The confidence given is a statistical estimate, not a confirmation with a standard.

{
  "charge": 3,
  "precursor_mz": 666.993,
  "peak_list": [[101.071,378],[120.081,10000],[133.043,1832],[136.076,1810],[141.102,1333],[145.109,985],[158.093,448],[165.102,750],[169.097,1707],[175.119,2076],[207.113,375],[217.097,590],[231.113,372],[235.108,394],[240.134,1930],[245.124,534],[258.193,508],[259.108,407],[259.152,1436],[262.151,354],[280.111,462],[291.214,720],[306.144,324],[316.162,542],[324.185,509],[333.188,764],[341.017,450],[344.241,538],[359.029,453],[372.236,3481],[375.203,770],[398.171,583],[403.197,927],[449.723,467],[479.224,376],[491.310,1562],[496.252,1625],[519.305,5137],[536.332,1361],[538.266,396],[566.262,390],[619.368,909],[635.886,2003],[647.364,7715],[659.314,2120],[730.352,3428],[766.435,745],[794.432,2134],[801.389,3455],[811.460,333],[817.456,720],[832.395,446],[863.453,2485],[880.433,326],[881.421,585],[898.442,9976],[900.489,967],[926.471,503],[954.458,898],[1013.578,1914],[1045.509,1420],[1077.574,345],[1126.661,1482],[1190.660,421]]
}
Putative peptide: [iTRAQ4plex]-NLFQFC[Carbamidomethyl]FPAAYYASR
Estimated probability: 0.99
Chemical formula: C92[13C]3H131N22[15N]O23S
Monoisotopic mass: 1997.9580 Da
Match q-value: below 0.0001
Source protein: Glucose-6-phosphatase 3 (G6pc3, Q6NSQ9)
Location: 37-51
Order not fixed by the main ion series: none
Peak identities: {"175.119": "y1", "262.151": "y2", "333.188": "y3", "496.252": "y4", "659.314": "y5", "730.352": "y6", "801.389": "y7", "898.442": "y8", "449.723": "y8 2+", "1045.509": "y9", "259.152": "b1", "372.236": "b2", "519.305": "b3", "647.364": "b4", "794.432": "b5", "954.458": "b6", "158.093": "y1-NH3", "245.124": "y2-NH3", "316.162": "y3-NH3", "479.224": "y4-NH3", "880.433": "y8-H2O", "881.421": "y8-NH3", "344.241": "a2", "491.310": "a3", "619.368": "a4", "766.435": "a5", "926.471": "a6", "141.102": "internal PA-CO", "169.097": "internal PA", "207.113": "internal AY-CO", "235.108": "internal AY", "240.134": "internal PAA", "306.144": "internal AAY", "398.171": "internal AYY", "403.197": "internal PAAY", "566.262": "internal PAAYY", "101.071": "imm Q", "120.081": "imm F", "133.043": "imm C(cam)", "136.076": "imm Y", "145.109": "whole tag"}

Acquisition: This sample is of Mus musculus origin. Sample conditions: material: sperm; itraq mix: Cmtm4 knockout and wild type. enzyme=trypsin. Data acquired on Q Exactive.